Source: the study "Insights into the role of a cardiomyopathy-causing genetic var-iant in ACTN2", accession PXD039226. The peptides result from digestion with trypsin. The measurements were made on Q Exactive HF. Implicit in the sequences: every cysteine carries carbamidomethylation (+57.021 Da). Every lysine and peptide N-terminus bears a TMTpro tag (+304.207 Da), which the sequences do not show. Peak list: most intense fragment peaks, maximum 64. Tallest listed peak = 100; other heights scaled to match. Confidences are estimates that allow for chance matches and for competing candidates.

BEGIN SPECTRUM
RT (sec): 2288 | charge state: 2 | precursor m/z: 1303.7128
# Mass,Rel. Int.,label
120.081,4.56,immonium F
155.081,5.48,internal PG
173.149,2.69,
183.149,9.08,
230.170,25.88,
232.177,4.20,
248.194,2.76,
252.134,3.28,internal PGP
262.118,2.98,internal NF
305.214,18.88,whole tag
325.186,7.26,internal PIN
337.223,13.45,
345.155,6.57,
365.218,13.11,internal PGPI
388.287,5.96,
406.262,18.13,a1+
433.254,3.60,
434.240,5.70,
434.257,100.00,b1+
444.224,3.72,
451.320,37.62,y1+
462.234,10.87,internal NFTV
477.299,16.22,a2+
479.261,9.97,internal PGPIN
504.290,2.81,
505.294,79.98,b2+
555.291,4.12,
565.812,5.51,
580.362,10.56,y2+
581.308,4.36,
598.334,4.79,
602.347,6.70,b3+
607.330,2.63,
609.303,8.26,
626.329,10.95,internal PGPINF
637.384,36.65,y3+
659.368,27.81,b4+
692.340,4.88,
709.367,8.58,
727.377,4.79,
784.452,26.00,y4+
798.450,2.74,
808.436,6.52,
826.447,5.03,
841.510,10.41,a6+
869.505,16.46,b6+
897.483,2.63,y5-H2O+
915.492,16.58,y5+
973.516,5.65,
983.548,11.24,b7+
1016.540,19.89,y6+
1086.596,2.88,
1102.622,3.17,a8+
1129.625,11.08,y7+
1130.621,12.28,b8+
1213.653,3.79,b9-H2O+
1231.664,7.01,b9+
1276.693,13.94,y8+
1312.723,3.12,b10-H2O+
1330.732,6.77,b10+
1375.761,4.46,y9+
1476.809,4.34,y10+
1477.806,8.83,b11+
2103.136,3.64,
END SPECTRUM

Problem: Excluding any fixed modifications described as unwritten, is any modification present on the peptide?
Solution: Nope.

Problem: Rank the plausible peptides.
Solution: EAPGPINFTVFLTMFGEK
Probability correct: 99%

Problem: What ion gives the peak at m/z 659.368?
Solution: m/z: 659.368 | Ion: b4+ | Description: the first 4 residues (EAPG), charge 1+

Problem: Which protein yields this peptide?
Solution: Myosin regulatory light chain 2, ventricular/cardiac muscle isoform (Myl2, P51667), residues 72 to 89 (shared; other genes: 1).

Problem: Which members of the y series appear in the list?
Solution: y1, y2, y3, y4, y5, y6, y7, y8, y9 and y10.

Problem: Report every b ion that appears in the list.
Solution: b1, b2, b3, b4, b6, b7, b8, b9, b10 and b11.